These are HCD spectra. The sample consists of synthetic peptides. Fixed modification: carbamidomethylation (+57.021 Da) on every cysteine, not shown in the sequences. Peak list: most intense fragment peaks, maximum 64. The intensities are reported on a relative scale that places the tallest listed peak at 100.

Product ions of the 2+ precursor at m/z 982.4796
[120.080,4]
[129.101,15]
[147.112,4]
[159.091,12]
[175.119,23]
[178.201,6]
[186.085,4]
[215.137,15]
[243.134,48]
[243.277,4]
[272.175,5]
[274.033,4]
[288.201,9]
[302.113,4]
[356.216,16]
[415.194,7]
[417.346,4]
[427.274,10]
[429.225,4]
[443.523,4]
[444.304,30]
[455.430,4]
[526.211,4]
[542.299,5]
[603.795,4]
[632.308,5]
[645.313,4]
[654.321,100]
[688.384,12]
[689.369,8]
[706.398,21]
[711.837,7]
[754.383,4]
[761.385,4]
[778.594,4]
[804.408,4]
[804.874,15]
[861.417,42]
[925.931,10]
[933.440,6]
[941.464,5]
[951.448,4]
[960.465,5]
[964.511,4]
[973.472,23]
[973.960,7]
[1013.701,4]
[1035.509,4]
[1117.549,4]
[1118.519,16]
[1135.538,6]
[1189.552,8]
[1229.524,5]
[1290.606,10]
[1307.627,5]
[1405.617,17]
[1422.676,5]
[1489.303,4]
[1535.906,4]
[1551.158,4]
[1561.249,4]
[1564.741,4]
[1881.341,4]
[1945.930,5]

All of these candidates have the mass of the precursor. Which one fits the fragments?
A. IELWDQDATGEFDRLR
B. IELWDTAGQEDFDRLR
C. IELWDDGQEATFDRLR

B, peptide IELWDTAGQEDFDRLR.

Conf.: almost certain
Fragment annotation: 175.12 = y1 +R | 288.20 = y2 +L | 444.30 = y3 +R | 706.40 = y5 +FD | 1135.54 = y9 | 603.80 = y10^2+ +A | 1307.63 = y11 +T | 654.32 = y11^2+ | 1422.68 = y12 +D | 711.84 = y12^2+ | 804.87 = y13^2+ +W | 861.42 = y14^2+ +L | 925.93 = y15^2+ +E | 243.13 = b2 +IE | 356.22 = b3 +L | 542.30 = b4 +W | 1405.62 = b12 | 427.27 = y3-NH3 | 688.38 = y5-H2O | 689.37 = y5-NH3 | 804.41 = y6-NH3 | 933.44 = y7-NH3 | 1117.55 = y9-H2O | 1118.52 = y9-NH3 | 1189.55 = y10-NH3 | 1290.61 = y11-NH3 | 645.31 = y11-H2O^2+ | 215.14 = a2 | 973.47 = precursor-H2O^2+ | 973.96 = precursor-NH3^2+ | 302.11 = WD internal | 415.19 = LWD internal | 120.08 = immonium F | 159.09 = immonium W